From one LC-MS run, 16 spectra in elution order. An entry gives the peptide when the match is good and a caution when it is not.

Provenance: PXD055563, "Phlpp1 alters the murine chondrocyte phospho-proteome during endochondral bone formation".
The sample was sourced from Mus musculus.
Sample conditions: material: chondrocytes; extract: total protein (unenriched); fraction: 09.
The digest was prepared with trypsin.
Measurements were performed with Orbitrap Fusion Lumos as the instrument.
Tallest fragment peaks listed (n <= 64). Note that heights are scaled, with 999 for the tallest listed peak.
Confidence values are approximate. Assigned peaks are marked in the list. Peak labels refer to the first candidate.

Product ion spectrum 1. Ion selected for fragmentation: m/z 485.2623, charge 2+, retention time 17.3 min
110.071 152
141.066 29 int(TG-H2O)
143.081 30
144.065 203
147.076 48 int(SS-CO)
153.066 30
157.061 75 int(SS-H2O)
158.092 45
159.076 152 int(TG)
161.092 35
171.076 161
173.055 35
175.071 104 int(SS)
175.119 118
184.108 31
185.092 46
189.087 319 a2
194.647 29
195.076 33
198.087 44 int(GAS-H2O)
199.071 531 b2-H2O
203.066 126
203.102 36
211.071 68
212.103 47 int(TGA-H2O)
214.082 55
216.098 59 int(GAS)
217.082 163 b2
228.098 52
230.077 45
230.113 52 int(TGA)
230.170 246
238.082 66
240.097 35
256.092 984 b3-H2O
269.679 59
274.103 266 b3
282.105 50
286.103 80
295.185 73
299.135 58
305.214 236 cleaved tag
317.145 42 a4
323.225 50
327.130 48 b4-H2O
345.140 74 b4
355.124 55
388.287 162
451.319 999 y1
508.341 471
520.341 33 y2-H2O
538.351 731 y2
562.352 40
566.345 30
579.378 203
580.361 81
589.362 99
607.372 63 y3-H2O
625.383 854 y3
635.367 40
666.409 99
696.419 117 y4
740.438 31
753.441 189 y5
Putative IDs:
1. DTGASSK(+304.21) | very strong
Calculated monoisotopic mass: 968.5099 Da; Cleavages seen: 5 of 6; Order taken from the database: D1-T2

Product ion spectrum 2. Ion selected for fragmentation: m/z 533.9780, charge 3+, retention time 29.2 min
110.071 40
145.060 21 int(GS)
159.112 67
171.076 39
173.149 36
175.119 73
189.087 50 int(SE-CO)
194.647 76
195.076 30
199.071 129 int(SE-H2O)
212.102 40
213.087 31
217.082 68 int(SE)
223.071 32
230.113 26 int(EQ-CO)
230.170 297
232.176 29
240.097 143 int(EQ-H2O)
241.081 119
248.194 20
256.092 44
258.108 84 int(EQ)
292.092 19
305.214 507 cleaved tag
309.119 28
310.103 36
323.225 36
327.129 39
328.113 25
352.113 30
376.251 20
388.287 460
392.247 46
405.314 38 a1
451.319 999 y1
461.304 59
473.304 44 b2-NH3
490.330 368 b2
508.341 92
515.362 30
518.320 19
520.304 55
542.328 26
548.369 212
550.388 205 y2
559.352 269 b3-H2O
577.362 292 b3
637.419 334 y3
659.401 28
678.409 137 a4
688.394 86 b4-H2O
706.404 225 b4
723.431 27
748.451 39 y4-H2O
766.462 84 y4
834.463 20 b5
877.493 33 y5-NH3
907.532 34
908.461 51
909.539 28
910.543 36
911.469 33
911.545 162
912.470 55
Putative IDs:
1. K(+304.21)GSEQESVK(+304.21) | strong
Calculated monoisotopic mass: 1598.9125 Da; Cleavages seen: 7 of 8; Order taken from the database: K1-G2

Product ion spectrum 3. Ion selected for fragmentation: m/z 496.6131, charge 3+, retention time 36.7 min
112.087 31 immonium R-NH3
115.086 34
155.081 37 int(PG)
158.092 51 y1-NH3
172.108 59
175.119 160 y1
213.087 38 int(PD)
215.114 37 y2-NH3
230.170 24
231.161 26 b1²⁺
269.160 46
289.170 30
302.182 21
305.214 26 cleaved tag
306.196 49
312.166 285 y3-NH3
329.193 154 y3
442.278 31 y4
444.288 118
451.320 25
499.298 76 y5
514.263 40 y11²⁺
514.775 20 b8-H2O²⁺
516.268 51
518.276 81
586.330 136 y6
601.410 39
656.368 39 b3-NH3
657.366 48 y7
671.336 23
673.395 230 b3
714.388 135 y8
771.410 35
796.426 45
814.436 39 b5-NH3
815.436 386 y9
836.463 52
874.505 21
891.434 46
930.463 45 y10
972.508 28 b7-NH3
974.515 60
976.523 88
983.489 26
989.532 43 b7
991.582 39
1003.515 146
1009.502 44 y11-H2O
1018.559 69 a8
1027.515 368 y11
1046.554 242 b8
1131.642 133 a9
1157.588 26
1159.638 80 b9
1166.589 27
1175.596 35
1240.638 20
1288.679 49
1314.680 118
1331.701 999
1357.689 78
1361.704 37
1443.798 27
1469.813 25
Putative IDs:
1. (+304.21)-RPDTGASGLPGR | very strong
Calculated monoisotopic mass: 1486.8177 Da; Cleavages seen: 10 of 11; Order taken from the database: P10-G11

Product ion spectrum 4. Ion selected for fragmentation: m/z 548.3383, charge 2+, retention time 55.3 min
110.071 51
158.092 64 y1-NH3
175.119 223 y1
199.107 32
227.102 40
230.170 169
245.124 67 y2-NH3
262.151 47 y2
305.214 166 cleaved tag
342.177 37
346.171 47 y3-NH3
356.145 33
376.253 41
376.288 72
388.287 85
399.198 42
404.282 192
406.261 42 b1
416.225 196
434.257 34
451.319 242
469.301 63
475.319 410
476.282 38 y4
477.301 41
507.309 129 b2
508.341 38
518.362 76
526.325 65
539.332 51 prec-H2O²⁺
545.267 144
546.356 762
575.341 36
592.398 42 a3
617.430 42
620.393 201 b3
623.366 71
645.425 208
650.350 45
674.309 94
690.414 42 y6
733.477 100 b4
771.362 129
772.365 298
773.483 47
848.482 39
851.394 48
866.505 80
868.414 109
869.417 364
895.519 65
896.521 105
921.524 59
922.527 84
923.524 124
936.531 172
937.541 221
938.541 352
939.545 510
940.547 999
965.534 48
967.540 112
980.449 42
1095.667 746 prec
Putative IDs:
1. (+304.21)-TTILTSR | moderate

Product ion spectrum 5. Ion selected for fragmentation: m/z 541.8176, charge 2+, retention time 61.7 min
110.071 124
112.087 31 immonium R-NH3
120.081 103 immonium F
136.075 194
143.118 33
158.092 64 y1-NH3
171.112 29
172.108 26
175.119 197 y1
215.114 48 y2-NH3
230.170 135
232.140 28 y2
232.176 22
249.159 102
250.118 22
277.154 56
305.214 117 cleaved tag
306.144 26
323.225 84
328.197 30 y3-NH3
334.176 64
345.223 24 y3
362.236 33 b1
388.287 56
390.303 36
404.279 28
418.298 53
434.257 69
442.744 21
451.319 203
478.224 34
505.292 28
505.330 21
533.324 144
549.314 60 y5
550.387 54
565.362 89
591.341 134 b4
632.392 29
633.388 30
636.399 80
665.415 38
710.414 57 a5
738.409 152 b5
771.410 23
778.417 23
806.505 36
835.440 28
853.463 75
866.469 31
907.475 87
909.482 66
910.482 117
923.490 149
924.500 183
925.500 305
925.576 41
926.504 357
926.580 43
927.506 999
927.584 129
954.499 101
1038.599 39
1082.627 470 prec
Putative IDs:
1. (+304.21)-GATGFLGR | strong
Calculated monoisotopic mass: 1081.6205 Da; Cleavages seen: 6 of 7; Specificity: one end was not made by the enzyme; Order taken from the database: A2-T3

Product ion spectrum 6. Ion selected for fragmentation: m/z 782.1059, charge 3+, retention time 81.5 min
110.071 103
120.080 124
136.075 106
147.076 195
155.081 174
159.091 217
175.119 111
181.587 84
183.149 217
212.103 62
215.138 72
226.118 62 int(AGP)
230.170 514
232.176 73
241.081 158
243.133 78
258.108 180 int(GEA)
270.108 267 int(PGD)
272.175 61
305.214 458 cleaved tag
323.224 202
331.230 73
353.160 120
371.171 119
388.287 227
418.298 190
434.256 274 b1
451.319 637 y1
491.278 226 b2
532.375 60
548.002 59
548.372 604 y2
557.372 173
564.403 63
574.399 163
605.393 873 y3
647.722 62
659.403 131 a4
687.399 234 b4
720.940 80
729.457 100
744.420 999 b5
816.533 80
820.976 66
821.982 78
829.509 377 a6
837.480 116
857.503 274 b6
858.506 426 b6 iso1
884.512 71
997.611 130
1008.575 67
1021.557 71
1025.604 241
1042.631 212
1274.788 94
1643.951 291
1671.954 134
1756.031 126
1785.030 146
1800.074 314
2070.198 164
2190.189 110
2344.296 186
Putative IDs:
1. (+304.21)-EGPVGIPGDSGEAGPIGPK(+304.21) selected as M+2 | strong
Calculated monoisotopic mass: 2341.2775 Da; Cleavages seen: 8 of 18; Order taken from the database: P3-V4, P7-I16

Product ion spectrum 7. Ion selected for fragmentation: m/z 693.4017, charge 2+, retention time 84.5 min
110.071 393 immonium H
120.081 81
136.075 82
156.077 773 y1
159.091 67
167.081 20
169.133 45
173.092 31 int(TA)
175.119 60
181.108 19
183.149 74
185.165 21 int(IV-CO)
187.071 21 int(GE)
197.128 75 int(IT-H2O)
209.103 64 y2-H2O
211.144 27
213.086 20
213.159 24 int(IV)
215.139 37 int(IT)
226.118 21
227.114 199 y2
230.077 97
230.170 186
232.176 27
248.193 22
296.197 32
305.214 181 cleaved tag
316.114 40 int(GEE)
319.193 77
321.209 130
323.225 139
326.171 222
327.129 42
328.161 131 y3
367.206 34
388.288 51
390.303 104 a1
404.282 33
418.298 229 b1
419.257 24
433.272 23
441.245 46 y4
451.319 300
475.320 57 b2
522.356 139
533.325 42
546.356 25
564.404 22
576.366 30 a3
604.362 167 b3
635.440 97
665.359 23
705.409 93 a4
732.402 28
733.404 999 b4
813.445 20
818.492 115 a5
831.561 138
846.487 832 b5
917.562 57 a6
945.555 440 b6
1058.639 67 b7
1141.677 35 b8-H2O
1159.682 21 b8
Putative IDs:
1. (+304.21)-IGEEIVITAH | very strong
Calculated monoisotopic mass: 1384.7887 Da; Cleavages seen: 9 of 9; Specificity: one end was not made by the enzyme; Order taken from the database: none

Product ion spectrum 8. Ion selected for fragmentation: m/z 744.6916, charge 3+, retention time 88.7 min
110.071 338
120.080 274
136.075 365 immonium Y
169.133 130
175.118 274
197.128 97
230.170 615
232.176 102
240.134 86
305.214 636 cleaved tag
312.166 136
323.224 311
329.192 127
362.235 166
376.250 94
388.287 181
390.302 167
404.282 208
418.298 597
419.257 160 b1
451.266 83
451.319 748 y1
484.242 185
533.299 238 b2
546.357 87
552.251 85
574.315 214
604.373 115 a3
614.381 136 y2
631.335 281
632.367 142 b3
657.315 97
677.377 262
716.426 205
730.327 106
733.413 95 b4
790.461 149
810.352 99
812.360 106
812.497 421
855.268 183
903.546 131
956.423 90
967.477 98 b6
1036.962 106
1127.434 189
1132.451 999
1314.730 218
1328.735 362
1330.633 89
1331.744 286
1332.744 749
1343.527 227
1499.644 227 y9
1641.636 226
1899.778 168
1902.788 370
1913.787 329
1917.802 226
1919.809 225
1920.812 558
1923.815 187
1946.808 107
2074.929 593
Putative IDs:
1. (+304.21)-NNVTPDMMEEMYK(+304.21) plus a sodium ion in place of a proton (+21.982 Da), site not determined | weak

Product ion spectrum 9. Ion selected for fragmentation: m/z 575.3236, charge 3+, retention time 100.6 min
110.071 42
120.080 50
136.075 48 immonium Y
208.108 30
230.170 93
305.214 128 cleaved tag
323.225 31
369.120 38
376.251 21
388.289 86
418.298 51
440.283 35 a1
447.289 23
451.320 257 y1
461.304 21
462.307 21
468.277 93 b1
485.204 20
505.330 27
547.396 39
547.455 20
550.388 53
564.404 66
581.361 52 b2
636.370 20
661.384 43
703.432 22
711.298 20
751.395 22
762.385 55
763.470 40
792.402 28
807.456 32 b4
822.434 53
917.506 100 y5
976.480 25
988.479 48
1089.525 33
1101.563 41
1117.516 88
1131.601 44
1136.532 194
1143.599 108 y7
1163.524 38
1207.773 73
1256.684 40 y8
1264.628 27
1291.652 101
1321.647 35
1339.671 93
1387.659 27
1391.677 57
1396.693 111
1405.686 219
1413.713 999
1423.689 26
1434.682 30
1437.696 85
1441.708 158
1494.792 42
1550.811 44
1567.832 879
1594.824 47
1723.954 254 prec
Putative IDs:
1. (+304.21)-YLPELMAEK(+304.21) + a sodium ion in place of a proton (+21.982 Da) (site open) | very weak

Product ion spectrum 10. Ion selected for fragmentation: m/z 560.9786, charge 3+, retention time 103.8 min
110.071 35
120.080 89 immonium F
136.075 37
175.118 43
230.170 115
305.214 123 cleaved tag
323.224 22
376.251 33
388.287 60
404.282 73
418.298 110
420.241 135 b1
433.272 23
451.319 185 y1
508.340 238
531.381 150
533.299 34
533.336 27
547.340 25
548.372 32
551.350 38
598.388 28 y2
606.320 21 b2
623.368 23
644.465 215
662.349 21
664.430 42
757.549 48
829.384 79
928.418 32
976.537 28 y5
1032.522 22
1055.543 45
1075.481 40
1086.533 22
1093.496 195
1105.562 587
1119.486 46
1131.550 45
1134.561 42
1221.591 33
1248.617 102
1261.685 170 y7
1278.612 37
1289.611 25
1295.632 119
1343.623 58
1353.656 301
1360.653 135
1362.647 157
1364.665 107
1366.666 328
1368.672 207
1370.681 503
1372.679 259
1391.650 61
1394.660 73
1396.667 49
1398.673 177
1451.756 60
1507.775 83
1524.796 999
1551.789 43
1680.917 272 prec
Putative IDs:
1. (+304.21)-DWVLNEFK(+304.21), carrying a sodium ion in place of a proton (+21.982 Da) at an undetermined site | weak

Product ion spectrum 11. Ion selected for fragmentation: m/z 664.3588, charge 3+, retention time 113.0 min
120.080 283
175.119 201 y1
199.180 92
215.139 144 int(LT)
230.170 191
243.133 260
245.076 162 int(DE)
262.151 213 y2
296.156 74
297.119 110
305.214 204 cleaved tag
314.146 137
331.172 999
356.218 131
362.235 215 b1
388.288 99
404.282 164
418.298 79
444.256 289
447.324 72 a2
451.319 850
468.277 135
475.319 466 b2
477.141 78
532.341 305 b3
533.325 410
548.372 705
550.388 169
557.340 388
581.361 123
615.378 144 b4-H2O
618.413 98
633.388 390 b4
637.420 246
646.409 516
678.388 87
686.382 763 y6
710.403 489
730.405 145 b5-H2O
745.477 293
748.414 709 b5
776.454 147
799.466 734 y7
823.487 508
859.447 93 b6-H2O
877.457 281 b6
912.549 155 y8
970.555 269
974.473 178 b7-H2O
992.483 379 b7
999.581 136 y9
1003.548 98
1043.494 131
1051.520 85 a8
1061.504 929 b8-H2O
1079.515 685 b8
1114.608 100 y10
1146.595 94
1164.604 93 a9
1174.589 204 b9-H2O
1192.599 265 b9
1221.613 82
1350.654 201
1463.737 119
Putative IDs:
1. (+304.21)-GLGTDEDSILN(-17.03)LLTSR | moderate

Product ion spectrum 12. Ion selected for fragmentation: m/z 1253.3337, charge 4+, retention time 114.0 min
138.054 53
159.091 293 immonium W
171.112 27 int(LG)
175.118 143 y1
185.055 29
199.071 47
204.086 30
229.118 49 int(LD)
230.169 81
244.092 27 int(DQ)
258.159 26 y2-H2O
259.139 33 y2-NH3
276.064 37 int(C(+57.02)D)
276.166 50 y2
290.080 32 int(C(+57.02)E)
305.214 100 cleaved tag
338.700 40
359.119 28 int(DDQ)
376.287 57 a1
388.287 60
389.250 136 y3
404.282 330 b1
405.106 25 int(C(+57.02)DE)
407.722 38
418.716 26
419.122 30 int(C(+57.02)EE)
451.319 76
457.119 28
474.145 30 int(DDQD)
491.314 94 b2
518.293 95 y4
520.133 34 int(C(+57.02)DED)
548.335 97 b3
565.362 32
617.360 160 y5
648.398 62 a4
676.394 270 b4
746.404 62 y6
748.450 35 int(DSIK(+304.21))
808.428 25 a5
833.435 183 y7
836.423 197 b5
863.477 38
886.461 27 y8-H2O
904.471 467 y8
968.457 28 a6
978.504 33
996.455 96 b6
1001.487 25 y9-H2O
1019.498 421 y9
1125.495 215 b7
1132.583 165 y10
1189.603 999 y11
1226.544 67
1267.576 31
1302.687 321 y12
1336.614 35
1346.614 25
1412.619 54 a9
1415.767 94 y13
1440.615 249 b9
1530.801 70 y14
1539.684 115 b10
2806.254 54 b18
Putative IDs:
1. (+304.21)-VSGQC(+57.02)C(+57.02)EEWVC(+57.02)DEDSIK(+304.21)DSLDDQDDLLGLDASEVELTR selected as M+1 | very strong
Calculated monoisotopic mass: 5008.3033 Da; Cleavages seen: 24 of 37; Order taken from the database: E8-W9, C11-D18, S19-D24

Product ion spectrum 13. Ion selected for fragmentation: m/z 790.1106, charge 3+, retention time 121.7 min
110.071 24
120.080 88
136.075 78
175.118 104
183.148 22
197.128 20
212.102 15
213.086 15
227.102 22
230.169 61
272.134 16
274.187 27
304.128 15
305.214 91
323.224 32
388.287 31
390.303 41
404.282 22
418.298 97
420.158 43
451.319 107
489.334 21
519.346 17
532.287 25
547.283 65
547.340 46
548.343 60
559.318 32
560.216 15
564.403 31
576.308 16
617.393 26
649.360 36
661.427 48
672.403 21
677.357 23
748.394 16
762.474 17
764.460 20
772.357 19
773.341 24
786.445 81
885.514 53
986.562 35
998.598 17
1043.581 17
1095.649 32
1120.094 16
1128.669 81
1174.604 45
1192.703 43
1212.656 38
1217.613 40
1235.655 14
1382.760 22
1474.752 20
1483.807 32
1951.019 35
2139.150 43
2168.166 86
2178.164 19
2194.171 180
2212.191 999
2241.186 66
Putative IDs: not identified

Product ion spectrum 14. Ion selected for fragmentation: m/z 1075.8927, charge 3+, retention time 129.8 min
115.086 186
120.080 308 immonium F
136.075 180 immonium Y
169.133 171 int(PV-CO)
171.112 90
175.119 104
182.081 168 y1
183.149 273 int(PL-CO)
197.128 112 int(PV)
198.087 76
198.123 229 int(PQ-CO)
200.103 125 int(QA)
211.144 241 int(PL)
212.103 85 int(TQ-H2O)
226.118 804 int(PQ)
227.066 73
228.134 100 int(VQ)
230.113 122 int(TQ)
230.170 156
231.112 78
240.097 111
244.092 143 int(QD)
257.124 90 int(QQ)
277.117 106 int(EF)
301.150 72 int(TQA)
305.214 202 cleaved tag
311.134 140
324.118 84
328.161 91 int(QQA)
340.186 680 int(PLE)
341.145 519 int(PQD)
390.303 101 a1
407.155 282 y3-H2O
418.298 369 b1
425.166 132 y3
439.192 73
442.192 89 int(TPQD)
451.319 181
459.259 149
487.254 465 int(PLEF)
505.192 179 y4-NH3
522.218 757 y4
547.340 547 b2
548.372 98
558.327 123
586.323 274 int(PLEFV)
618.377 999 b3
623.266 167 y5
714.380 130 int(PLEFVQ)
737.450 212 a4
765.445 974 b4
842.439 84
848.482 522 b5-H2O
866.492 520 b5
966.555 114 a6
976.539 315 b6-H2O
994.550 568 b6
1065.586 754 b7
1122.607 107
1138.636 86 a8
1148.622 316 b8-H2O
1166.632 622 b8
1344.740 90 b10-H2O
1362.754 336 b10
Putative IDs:
1. (+304.21)-LEAFTQATPVPLEFVQQAQSLTPQDY | very strong
Calculated monoisotopic mass: 3224.6566 Da; Cleavages seen: 13 of 25; Specificity: one end was not made by the enzyme; Order taken from the database: P9-V10, P11-L21, Q24-D25

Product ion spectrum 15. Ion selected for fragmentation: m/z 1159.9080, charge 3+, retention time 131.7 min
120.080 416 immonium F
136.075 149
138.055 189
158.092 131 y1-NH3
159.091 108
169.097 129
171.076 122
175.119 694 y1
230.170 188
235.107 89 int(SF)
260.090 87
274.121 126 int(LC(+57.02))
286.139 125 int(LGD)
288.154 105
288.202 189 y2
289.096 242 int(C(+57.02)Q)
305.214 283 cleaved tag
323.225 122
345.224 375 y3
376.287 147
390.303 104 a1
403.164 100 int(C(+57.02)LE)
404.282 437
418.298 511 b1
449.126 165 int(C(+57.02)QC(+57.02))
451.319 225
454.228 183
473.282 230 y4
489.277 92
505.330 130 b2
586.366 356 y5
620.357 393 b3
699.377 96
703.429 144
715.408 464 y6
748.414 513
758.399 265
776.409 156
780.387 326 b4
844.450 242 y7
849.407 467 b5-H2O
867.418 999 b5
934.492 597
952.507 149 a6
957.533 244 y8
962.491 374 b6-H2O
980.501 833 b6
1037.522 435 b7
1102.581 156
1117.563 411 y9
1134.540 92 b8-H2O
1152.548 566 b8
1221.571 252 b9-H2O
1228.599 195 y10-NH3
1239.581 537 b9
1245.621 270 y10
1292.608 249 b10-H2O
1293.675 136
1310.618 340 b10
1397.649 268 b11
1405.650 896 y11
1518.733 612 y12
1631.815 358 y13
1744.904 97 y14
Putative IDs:
1. (+304.21)-LSDC(+57.02)SLGDSASTSFLLLC(+57.02)QC(+57.02)LEELQGIR selected as M+1 | very strong
Calculated monoisotopic mass: 3475.6958 Da; Cleavages seen: 25 of 27; Order taken from the database: T12-F14

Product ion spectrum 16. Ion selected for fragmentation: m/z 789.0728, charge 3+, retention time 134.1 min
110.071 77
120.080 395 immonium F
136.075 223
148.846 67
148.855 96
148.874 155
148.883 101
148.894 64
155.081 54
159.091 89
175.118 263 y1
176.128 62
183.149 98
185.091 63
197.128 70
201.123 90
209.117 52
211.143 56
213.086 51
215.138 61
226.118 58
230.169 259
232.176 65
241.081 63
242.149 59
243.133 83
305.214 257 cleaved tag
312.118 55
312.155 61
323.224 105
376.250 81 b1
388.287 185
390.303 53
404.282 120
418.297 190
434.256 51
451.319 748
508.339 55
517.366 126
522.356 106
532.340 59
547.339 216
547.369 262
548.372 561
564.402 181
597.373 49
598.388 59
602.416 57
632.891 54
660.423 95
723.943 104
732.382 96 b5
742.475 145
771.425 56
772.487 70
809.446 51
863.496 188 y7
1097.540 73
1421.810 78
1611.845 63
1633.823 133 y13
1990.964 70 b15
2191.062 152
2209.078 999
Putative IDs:
1. (+304.21)-AGPSDMELLFDVFLETVR, carrying a sodium ion in place of a proton (+21.982 Da) at an undetermined site | very weak